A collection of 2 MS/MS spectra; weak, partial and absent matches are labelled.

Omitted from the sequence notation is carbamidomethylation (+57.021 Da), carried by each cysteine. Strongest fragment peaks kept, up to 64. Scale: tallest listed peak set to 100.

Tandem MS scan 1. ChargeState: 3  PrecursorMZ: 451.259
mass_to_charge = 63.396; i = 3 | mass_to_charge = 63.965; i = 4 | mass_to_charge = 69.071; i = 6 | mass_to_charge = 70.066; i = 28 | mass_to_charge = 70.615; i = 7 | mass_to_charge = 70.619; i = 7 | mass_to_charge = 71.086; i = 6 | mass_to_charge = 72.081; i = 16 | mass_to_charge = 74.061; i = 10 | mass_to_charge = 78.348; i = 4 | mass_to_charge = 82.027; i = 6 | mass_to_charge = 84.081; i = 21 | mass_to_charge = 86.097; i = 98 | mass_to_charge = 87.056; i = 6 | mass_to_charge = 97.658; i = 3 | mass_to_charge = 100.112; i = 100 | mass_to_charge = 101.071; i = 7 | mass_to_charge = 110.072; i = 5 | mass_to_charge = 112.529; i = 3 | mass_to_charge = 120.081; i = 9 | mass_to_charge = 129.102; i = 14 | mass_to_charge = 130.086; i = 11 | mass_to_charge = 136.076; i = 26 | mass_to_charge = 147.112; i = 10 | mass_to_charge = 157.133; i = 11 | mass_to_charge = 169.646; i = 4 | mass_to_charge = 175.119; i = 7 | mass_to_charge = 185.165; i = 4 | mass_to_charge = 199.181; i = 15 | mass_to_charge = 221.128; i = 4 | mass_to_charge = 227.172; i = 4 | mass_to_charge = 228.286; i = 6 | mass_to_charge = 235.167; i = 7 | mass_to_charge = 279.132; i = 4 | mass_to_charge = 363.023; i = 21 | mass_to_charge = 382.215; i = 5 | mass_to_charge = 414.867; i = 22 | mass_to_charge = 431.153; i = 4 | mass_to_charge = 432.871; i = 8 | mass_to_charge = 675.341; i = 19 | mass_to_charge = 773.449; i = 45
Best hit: no reliable match

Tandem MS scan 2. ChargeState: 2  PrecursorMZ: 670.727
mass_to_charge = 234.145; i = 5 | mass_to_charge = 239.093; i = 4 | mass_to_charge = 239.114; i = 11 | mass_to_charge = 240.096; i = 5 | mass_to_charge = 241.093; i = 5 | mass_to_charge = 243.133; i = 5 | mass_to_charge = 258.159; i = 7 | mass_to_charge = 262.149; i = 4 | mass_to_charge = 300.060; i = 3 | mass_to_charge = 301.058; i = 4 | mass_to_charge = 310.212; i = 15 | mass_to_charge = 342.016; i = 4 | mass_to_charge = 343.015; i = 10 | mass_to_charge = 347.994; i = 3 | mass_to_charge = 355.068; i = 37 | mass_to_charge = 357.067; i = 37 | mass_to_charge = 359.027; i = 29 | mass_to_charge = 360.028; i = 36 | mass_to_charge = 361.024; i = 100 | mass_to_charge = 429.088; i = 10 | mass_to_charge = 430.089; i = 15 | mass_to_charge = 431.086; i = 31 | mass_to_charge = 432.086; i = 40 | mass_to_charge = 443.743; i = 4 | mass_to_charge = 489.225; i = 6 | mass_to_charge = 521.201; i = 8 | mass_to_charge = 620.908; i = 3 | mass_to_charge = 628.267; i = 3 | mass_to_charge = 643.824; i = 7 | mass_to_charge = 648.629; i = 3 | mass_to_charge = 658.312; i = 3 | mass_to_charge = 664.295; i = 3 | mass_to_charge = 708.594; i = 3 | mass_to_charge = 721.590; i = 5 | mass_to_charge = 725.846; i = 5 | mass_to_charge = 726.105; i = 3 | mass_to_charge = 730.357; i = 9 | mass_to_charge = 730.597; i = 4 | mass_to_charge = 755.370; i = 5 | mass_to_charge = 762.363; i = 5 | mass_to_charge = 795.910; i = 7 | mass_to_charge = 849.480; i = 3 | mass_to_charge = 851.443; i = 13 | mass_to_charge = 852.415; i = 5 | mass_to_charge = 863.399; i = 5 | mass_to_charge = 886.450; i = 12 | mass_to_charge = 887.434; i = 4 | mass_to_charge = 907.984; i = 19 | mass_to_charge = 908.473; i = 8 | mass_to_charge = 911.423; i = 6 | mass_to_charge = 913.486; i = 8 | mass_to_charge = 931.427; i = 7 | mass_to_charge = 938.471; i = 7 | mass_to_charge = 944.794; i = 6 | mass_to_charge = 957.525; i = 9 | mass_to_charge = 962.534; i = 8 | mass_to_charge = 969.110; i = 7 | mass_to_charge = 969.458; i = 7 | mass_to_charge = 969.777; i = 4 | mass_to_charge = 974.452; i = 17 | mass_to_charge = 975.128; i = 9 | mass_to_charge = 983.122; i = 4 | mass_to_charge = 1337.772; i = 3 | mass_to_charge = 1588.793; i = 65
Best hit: unknown

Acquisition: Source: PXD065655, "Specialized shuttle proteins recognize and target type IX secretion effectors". The biological material was derived from Flavobacterium johnsoniae. The study asks which PorP/SprF-like shuttle proteins recognize Type B C-terminal domains (CTDs) of type IX secretion substrates in Flavobacterium johnsoniae. Strains producing sfGFP fused to various CTDs, or periplasmic sfGFP as a control, were cross-linked and anti-GFP pull-downs were analysed by label-free quantitative proteomics, with three biological replicates each injected three times. Recorded for this sample: strain: CJ1827 (streptomycin-resistant derivative of ATCC 17061); material: cell lysate; medium: Casitone Yeast Extract (CYE); extract: anti-GFP co-immunoprecipitation after DSSO cross-linking. Proteolysis was carried out with trypsin. The data come from Q Exactive Plus. These are deconvoluted peaks, so an ion of higher charge, the precursor included, can appear at its 1+ m/z.